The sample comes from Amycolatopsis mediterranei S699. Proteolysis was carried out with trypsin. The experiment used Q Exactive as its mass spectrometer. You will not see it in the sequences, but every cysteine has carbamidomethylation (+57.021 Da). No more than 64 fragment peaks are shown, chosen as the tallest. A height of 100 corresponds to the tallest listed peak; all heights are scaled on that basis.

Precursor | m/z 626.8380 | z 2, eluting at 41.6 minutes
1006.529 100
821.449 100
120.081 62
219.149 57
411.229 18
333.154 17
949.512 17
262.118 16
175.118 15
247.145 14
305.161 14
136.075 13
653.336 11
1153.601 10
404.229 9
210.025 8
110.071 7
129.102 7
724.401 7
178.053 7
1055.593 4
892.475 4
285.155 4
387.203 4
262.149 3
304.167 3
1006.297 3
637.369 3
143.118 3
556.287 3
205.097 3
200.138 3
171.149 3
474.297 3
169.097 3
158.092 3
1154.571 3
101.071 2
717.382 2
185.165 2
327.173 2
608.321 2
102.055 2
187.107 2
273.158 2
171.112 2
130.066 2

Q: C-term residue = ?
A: Arginine, R.

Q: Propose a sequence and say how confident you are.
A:
* VFGGAPSYLVSR [99%]

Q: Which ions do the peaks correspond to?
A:
- y(1), 175.118
- y(2), 262.149
- y(4), 474.297
- y(5), 637.369
- y(6), 724.401
- y(7), 821.449
- y(7)++, 411.229
- y(8), 892.475
- y(9), 949.512
- y(10), 1006.529
- y(11), 1153.601
- b(2), 247.145
- b(3), 304.167
- y(1)-NH3, 158.092
- a(2), 219.149
- internal AP, 169.097
- internal VS, 187.107
- internal FG, 205.097
- internal FGG, 262.118
- internal FGGA, 333.154
- imm F, 120.081
- imm Y, 136.075